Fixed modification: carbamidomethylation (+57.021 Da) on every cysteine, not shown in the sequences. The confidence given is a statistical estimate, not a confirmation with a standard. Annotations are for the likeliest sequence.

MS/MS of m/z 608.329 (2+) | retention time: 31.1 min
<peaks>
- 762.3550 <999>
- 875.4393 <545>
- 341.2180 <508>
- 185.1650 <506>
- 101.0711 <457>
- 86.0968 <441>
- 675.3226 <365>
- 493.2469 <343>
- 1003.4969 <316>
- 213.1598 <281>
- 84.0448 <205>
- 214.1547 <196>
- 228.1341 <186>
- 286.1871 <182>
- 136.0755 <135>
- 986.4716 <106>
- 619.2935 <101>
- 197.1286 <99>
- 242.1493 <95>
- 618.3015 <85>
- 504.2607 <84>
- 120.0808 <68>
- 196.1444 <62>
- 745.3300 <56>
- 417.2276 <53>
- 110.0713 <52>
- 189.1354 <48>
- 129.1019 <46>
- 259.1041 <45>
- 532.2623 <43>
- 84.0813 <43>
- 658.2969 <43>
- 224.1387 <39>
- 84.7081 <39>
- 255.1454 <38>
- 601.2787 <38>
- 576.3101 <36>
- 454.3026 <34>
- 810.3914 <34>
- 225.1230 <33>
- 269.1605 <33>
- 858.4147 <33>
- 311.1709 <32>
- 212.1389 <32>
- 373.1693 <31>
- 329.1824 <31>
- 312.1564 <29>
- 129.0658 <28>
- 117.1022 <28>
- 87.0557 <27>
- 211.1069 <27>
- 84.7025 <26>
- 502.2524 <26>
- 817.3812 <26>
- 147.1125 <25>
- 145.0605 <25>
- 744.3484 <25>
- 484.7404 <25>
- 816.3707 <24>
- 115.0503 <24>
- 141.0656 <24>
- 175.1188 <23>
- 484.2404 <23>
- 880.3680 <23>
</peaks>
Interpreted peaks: y1 +R(+14.02) = 189.1354 | y2 +P = 286.1871 | y3 +M = 417.2276 | y4 +S = 504.2607 | y5 +N = 618.3015 | y6 +G = 675.3226 | y7 +S = 762.3550 | y8 +I = 875.4393 | y9 +Q = 1003.4969 | y9++ = 502.2524 | b2 +IV = 213.1598 | b3 +Q = 341.2180 | b4 +I = 454.3026 | y2-NH3 = 269.1605 | y5-NH3 = 601.2787 | y6-NH3 = 658.2969 | y7-H2O = 744.3484 | y7-NH3 = 745.3300 | y7-NH3++ = 373.1693 | y8-NH3 = 858.4147 | y9-NH3 = 986.4716 | y9-H2O++ = 493.2469 | a2 = 185.1650 | int SG = 145.0605 | int QI-CO = 214.1547 | int VQ = 228.1341 | int QI = 242.1493 | int SGN = 259.1041 | int QIS-H2O = 311.1709 | int QIS = 329.1824 | imm(Q-NH3) = 84.0448 | imm(L/I) = 86.0968 | imm(N) = 87.0557 | imm(Q) = 101.0711
Potential peptides:
- IVQISGNSMPR(+14.02) (high, 99%)
Modified residues: methylation on R11
Molecular formula: C51H90N16O16S
Theoretical neutral mass: 1214.6441 Da
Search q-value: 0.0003
Species: Homo sapiens
Neutral mass: 1214.643 Da
Residues whose order the peaks leave open: I1-V2

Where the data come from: Organism(s): Homo sapiens. The proteins underwent trypsin digestion. Fragmentation method: HCD.